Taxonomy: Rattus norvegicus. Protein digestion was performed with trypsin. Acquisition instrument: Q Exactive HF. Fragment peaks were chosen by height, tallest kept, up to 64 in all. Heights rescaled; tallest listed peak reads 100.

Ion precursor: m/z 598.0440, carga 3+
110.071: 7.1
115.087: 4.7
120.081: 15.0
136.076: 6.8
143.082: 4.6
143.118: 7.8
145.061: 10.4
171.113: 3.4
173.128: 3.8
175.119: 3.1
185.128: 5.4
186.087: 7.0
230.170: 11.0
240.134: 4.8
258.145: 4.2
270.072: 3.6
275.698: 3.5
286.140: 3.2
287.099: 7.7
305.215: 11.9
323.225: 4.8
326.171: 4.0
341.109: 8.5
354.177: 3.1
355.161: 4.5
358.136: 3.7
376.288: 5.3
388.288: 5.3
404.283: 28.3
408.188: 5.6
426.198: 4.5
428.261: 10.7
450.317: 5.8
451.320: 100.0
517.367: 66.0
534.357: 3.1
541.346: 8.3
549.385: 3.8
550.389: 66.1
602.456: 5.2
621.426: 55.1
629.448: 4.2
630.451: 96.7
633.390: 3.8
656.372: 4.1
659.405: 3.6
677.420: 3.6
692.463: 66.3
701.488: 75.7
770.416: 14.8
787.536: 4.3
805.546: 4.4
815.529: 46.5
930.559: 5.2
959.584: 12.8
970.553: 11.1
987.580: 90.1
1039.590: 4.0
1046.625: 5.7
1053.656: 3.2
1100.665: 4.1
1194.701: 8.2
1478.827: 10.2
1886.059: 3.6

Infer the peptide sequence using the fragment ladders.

Taking the precursor at m/z 598.0440 with its charge of 3+, we get a neutral mass of 1791.110 Da.

Series: y; read from: C-terminus; start: water plus a proton (19.018):
y1 451.320: +432.302 = K(+304.21)
y2 550.389: +99.069 = V
y3 621.426: +71.037 = A
y4 692.463: +71.037 = A
y5 805.546: +113.083 = L/I
The gap from the last y ion to the whole peptide (MH+) is 986.57, which corresponds to residues not identified by this step

b series (read from the N-terminus; start 1.007, a proton):
b1 404.283: +403.276 = V with the terminal +304.21
b2 517.367: +113.084 = L/I
b3 630.451: +113.084 = L/I
b4 701.488: +71.037 = A
b5 815.529: +114.041 = N
b6 930.559: +115.030 = possibly D
b7 987.580: +57.021 = G
b8 1100.665: +113.085 = L/I

Putting the steps together: (tmtpro)-VLLAN[115.030 Da]GLAAVK(tmtpro). This is not a full sequence. Leu and Ile weigh the same, so both are written L.

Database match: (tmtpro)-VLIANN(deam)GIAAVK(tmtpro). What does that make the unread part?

- N(deam): calculated 115.027, observed 115.030
Its calculated mass is 1791.112 Da, and the precursor gives 1791.110.

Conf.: 98%
Matched peaks:
115.09: internal AA-CO
143.08: internal AA
143.12: internal GI-CO
171.11: internal GI
185.13: internal IA
186.09: internal AN
275.70: y2++
286.14: internal N(deam)GI
287.10: internal NN(deam)G
305.22: whole tag
358.14: internal ANN(deam)G
376.29: a1+
404.28: b1+
451.32: y1+
517.37: b2+
550.39: y2+
602.46: a3+
621.43: y3+
630.45: b3+
692.46: y4+
701.49: b4+
787.54: a5+
805.55: y5+
815.53: b5+
930.56: b6+
959.58: a7+
970.55: b7-NH3+
987.58: b7+
1100.67: b8+